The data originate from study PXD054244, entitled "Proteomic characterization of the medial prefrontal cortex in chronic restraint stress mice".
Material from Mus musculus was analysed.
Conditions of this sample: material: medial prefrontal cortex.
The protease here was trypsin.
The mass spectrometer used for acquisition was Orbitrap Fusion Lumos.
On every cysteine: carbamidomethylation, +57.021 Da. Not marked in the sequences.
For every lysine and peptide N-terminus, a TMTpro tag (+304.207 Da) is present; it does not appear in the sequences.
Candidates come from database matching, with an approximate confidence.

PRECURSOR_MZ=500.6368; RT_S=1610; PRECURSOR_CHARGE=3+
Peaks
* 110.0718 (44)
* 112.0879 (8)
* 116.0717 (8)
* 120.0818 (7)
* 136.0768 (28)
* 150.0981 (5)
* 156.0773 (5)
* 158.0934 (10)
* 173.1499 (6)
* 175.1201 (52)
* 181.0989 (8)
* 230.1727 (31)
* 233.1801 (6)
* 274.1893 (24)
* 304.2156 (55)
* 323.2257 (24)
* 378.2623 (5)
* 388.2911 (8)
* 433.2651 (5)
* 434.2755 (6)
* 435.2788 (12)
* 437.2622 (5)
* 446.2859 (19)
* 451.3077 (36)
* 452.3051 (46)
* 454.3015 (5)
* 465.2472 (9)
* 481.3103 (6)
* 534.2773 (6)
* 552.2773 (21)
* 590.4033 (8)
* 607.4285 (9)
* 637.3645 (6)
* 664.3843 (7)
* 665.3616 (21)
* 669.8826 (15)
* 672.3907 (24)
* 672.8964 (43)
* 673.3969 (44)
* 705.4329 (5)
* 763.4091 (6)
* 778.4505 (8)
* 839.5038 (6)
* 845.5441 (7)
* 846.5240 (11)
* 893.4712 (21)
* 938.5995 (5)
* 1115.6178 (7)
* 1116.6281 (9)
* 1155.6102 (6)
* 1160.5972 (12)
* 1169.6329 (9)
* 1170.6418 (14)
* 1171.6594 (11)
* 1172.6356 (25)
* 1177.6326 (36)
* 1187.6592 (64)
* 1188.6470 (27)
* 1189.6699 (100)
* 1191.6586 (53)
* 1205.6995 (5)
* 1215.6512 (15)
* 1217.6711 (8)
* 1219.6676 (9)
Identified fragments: imm R-NH3 = 112.09; y1-NH3 = 158.09; y1 = 175.12; y2^2 = 304.22; b1 = 465.25; b2 = 552.28; y2-NH3 = 590.40; y2 = 607.43; a3 = 637.36; b3 = 665.36; y3-NH3 = 705.43; b4 = 778.45; b5 = 893.47
Best candidate: CSLIDKR
Estimated confidence: almost certain
Modified residues: only the fixed ones
Molecular formula: C52[13C]14H116N14[15N]4O18S
Share of listed intensity explained: 20%
Bonds covered: 6 of 6
Species: Mus musculus
Measured neutral mass: 1498.889 Da